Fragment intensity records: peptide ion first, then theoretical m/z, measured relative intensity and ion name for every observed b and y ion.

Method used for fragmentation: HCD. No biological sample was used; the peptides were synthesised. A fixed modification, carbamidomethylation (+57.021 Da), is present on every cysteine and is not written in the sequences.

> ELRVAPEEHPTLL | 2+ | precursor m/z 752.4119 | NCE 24
245.186;0.070 <y2>
346.234;0.020 <y3>
443.286;0.830 <y4>
498.303;0.030 <b4>
531.272;0.370 <b9++>
569.341;0.120 <b5>
579.799;0.110 <b10++>
580.345;0.070 <y5>
630.323;0.630 <b11++>
631.349;0.020 <y11++>
686.865;0.850 <b12++>
687.891;0.290 <y12++>
709.388;0.080 <y6>
795.436;0.180 <b7>
924.479;0.260 <b8>
935.483;0.110 <y8>
1006.520;0.040 <y9>
1061.537;1.000 <b9>
1105.589;0.020 <y10>

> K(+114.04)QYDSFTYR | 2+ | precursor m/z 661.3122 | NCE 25
175.119;0.080 <y1>
338.182;0.070 <y2>
371.204;0.380 <b2>
439.230;0.110 <y3>
534.267;0.160 <b3>
586.298;0.080 <y4>
649.294;0.120 <b4>
673.330;0.300 <y5>
736.326;0.030 <b5>
788.357;0.290 <y6>
883.394;0.040 <b6>
951.421;1.000 <y7>
984.442;0.030 <b7>
1079.479;0.190 <y8>
1147.505;0.020 <b8>

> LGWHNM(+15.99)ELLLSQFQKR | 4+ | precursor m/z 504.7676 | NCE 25
171.113;0.065 <b2>
175.119;0.011 <y1>
353.703;0.011 <y5++>
378.168;0.022 <b6++>
397.219;0.109 <y6++>
431.272;0.033 <y3>
442.690;0.109 <b7++>
453.761;0.250 <y7++>
470.259;0.011 <y11+++>
499.232;0.098 <b8++>
508.273;0.022 <y12+++>
510.303;0.424 <y8++>
553.959;0.141 <y13+++>
555.774;0.033 <b9++>
566.846;0.141 <y9++>
578.341;0.043 <y4>
608.294;0.011 <b5>
615.986;0.293 <y14+++>
631.367;0.076 <y10++>
634.993;1.000 <y15+++>
706.399;0.033 <y5>
761.906;0.054 <y12++>
793.432;0.087 <y6>
830.435;0.022 <y13++>
884.372;0.065 <b7>
906.516;0.033 <y7>
997.456;0.054 <b8>

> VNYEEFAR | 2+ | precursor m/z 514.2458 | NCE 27
175.119;0.050 <y1>
214.119;0.490 <b2>
246.156;0.050 <y2>
377.182;0.060 <b3>
393.224;0.150 <y3>
407.690;0.070 <y6++>
464.712;0.040 <y7++>
506.225;0.030 <b4>
522.267;0.450 <y4>
651.310;0.420 <y5>
814.373;1.000 <y6>
928.416;0.330 <y7>

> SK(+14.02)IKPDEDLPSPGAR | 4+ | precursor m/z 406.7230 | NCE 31
175.119;0.160 <y1>
200.619;0.390 <y4++>
230.150;0.120 <b2>
246.156;0.060 <y2>
303.178;0.480 <y3>
342.208;0.080 <b6++>
343.234;0.120 <b3>
400.230;1.000 <y4>
406.729;0.170 <b7++>
441.238;0.040 <b12+++>
464.243;0.610 <b8++>
471.329;0.090 <b4>
487.262;0.120 <y5>
520.785;0.360 <b9++>
568.382;0.010 <b5>
584.315;0.030 <y6>
683.409;0.070 <b6>
812.426;0.060 <y8>
927.478;0.110 <b8>
1040.562;0.050 <b9>

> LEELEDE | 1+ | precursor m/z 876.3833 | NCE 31
148.060;0.100 <y1>
243.134;0.980 <b2>
263.087;0.170 <y2>
372.177;1.000 <b3>
392.130;0.070 <y3>
485.261;0.150 <b4>
729.330;0.040 <b6>

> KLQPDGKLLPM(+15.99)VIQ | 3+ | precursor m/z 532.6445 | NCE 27
147.076;1.000 <y1>
242.186;0.030 <b2>
260.160;0.210 <y2>
370.245;0.230 <b3>
440.766;0.030 <b8++>
497.308;0.190 <b9++>
545.835;0.030 <b10++>
582.325;0.050 <b5>
603.317;0.080 <y5>
619.352;0.430 <b11++>
668.886;0.840 <b12++>
725.429;0.360 <b13++>
767.441;0.020 <b7>
880.525;0.020 <b8>
993.609;0.060 <b9>